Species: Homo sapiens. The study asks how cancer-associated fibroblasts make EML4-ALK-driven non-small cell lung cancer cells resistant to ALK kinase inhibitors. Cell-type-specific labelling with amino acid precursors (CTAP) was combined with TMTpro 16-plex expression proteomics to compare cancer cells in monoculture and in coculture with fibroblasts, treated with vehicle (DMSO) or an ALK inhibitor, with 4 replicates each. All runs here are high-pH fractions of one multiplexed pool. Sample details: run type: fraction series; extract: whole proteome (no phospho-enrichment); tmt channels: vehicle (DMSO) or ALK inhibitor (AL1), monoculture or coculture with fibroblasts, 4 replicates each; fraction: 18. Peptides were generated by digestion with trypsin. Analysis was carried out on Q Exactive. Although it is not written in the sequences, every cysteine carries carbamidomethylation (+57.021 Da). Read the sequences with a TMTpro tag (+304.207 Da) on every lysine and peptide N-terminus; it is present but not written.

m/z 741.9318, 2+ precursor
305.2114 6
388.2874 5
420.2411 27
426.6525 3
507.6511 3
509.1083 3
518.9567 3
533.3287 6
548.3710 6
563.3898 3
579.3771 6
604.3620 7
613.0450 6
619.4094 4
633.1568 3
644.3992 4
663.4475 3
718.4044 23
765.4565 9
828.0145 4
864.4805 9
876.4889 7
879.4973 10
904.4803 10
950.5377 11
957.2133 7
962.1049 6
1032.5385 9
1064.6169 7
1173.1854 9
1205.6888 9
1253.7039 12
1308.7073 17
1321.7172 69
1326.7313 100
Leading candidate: DIANWQK
Probability: 0.99
PTMs: only the fixed ones
Chemical formula: C55[13C]14H109N13[15N]4O18
Monoisotopic mass: 1481.8488 Da
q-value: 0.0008
Observed mass: 1481.849 Da
Fragment ions: 579.3771 [y2]; 765.4565 [y3]; 879.4973 [y4]; 950.5377 [y5]; 420.2411 [b1]; 533.3287 [b2]; 604.3620 [b3]; 718.4044 [b4]; 904.4803 [b5]; 1032.5385 [b6]; 876.4889 [a5]; 305.2114 [cleaved tag]